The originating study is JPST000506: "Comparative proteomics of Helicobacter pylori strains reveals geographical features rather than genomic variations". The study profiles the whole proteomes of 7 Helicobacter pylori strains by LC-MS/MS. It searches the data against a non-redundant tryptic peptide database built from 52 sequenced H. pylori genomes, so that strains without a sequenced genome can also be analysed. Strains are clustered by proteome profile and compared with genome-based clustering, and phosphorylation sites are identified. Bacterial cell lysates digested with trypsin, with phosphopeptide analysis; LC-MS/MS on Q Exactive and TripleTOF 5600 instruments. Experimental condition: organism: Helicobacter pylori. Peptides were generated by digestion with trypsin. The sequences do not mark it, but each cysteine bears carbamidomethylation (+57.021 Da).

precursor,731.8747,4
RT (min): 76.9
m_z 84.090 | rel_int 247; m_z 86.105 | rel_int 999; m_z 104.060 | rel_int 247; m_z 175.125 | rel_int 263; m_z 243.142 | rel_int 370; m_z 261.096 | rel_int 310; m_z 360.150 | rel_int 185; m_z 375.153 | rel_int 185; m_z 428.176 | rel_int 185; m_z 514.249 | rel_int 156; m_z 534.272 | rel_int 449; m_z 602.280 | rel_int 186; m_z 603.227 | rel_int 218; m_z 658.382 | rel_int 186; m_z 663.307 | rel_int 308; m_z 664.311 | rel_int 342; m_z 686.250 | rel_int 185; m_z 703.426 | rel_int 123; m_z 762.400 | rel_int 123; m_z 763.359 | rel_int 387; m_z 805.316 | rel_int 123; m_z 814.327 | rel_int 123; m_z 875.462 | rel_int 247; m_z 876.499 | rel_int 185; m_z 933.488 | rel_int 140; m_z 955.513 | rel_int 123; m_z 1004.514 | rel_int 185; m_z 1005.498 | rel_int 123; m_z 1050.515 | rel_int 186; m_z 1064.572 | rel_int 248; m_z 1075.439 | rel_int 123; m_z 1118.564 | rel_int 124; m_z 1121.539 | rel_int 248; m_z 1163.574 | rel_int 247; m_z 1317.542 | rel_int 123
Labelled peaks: y7 703.43, y9 933.49, b6 658.38, b9 1050.52, b10 1121.54
Best candidate: KLDTLSYNDALIGDIEVMDDTAISLAK [low, 60%]